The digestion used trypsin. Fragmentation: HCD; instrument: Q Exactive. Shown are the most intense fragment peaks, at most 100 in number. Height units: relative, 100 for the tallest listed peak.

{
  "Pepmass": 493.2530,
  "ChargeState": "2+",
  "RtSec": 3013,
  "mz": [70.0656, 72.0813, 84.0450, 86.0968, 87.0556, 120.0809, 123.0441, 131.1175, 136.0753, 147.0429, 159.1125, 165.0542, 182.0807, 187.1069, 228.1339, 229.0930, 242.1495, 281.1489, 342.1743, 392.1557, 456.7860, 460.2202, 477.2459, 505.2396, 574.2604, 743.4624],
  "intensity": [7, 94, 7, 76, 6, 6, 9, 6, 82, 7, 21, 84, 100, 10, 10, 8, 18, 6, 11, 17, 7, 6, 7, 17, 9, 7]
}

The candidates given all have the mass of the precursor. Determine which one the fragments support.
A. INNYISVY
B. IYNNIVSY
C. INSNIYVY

The peptide is INNYISVY (A). Matched b and y ions by option: 5 for A, 2 for B and 3 for C.

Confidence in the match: 99%
Peak annotations:
  182.0807 y1
  281.1489 y2
  228.1339 b2
  342.1743 b3
  505.2396 b4
  477.2459 a4
  159.1125 internal SV-CO
  187.1069 internal SV
  229.0930 internal NN
  392.1557 internal NNY
  72.0813 Imm-V
  86.0968 Imm-L/I
  87.0556 Imm-N
  136.0753 Imm-Y